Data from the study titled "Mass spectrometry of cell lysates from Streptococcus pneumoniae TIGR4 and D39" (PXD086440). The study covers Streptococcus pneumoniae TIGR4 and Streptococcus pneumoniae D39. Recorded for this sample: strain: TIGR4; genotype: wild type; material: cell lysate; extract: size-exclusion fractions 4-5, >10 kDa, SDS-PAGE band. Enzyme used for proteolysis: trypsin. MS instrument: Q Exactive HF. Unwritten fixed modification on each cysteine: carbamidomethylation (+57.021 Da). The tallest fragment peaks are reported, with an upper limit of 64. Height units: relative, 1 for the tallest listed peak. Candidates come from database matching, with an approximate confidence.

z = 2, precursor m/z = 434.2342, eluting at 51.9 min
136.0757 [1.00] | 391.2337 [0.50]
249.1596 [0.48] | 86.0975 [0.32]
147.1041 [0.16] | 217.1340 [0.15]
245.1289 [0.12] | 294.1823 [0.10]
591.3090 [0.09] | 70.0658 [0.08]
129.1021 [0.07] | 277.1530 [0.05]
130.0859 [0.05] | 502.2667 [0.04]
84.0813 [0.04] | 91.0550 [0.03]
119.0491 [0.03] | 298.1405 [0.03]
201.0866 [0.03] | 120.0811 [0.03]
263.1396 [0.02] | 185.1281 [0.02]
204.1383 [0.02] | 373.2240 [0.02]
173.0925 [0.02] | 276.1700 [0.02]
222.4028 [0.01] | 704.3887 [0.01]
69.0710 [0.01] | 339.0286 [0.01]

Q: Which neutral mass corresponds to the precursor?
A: 866.454 Da, calculated as (m/z − 1.00728) × 2.

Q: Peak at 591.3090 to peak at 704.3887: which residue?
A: The gap is 113.0797, which matches leucine or isoleucine (L/I), residue mass 113.0841.

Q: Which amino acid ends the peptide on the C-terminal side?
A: That is lysine (K).

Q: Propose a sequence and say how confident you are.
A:
  YIAEPFK (prob. 98%)

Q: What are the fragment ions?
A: 136.08 -> Imm-Y | 391.23 -> y3 | 249.16 -> a2 | 86.10 -> Imm-L/I | 217.13 -> int. PF-CO | 245.13 -> int. PF | 294.18 -> y2 | 591.31 -> y5 | 70.07 -> Imm-P | 129.10 -> y1-H2O | 277.15 -> b2 | 130.09 -> y1-NH3 | 502.27 -> y4-H2O | 84.08 -> Imm-K-NH3 | 298.14 -> int. AEP | 201.09 -> int. AE | 120.08 -> Imm-F | 185.13 -> int. IA | 373.22 -> y3-H2O | 173.09 -> int. AE-CO | 276.17 -> y2-H2O | 704.39 -> y6